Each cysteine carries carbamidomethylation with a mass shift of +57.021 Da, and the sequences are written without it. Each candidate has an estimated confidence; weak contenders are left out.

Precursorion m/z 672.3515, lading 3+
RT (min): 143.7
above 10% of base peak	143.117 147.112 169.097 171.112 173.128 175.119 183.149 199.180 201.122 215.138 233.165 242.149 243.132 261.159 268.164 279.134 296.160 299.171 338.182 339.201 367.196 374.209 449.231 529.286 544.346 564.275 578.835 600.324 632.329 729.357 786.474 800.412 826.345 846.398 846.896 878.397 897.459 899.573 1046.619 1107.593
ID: [Gln->pyro-Glu]-QLAALGQNEPLPAEAPWAR
Assignment confidence: firm
Calculated mass: 2014.0272 Da; Mass error: +2.7 ppm; Share of listed intensity explained: 46%; Backbone bonds with an ion: 9 of 18; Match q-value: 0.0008; Protein match: Rho guanine nucleotide exchange factor 2 (Arhgef2, Q60875); Location: 858-876
Interpreted peaks:
175.119 y1
529.286 y4
600.324 y5
729.357 y6
800.412 y7
897.459 y8
449.231 y8^2
1107.593 y10
296.160 b3
367.196 b4
279.134 b3-17
268.164 a3
339.201 a4
242.149 internal ALG
299.171 internal LGQ

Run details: The sample was sourced from Mus musculus. Sample details: material: whole brain; genotype: wild type (Grb2 fl/fl control). The protein sample was treated with trypsin for digestion. The measurements used Q Exactive Plus as the mass spectrometer and HCD for fragmentation.